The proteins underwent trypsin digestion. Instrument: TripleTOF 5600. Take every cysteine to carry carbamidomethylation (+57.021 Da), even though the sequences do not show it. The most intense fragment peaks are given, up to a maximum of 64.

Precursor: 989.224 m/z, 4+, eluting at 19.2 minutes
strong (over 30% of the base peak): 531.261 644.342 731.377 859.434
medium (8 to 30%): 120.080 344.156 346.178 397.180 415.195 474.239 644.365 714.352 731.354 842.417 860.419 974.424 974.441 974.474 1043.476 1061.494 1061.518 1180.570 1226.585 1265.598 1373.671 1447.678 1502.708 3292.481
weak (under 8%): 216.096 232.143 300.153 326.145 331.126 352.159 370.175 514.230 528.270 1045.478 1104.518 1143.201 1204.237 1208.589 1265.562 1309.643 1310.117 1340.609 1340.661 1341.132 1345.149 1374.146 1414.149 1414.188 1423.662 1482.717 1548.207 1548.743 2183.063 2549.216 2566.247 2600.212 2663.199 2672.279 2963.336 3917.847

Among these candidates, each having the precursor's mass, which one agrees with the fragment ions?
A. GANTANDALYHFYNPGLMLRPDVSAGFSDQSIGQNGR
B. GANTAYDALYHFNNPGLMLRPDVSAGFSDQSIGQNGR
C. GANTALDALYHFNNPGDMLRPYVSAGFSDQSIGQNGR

Pick C, GANTALDALYHFNNPGDMLRPYVSAGFSDQSIGQNGR. b and y ions that find a matching peak: 20 for A, 20 for B and 30 for C.

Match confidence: near certain, 99%
Peak identities:
  232.143 y2+ +GR
  346.178 y3+ +N
  474.239 y4+ +Q
  531.261 y5+ +G
  644.342 y6+ +I
  731.377 y7+ +S
  859.434 y8+ +Q
  974.474 y9+ +D
  1061.494 y10+ +S
  1208.589 y11+ +F
  1265.598 y12+ +G
  1423.662 y14+ +SA
  2183.063 y20+
  1226.585 y23++ +PGD
  2566.247 y24+ +N
  1340.609 y25++ +N
  1414.149 y26++ +F
  1482.717 y27++ +H
  1104.518 y30+++ +ALY
  1180.570 y32+++ +LD
  1204.237 y33+++ +A
  344.156 b4+
  415.195 b5+ +A
  528.270 b6+ +L
  714.352 b8+ +DA
  1502.708 b14+
  1309.643 b24++
  1345.149 b25++ +A
  1373.671 b26++ +G
  1548.207 b29++ +FSD
  514.230 y5-NH3+
  842.417 y8-NH3+
  1043.476 y10-H2O+
  2549.216 y24-NH3+
  2663.199 y25-NH3+
  326.145 b4-H2O+
  397.180 b5-H2O+
  2600.212 b24-H2O+
  2672.279 b25-NH3+
  2963.336 b28-NH3+
  3292.481 b31-H2O+
  216.096 int NT
  300.153 int ALD
  331.126 int SDQ
  120.080 immonium F